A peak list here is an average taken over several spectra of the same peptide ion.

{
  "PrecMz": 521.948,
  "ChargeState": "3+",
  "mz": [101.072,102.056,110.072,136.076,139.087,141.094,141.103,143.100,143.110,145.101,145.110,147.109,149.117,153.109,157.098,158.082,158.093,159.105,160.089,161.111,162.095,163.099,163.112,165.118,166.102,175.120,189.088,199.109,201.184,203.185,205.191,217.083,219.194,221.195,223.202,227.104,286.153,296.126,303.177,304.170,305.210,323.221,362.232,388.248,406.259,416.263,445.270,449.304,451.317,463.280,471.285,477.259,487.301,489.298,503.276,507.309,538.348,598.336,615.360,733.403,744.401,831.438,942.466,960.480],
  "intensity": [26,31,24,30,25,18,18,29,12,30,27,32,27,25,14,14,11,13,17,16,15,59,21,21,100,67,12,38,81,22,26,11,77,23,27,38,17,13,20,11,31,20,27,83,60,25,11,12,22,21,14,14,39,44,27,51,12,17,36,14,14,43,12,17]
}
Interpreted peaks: {"imm. Q": 101.072, "imm. E": 102.056, "y1-17": 158.093, "y1": 175.120, "y2-17": 286.153, "y2": 303.177, "intact tag": 305.210, "b1": 406.259, "y3": 416.263, "y4": 487.301, "b2-18": 489.298, "b2": 507.309, "y5-17": 598.336, "y5": 615.360, "b4": 733.403, "y6": 744.401, "y7": 831.438, "y8-18": 942.466, "y8": 960.480}
Potential peptides:
- (+304.21)-TTPESEQALQR (confidence 99%)
Molecular formula: C58[13C]7H110N19[15N]O24
Calculated mass: 1562.8207 Da
Backbone bonds with an ion: 10 of 10
From protein: Zinc chaperone YeiR (yeiR, P33030)
Order not fixed by the main ion series: none

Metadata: Sample origin: Escherichia coli. Fragmentation: HCD.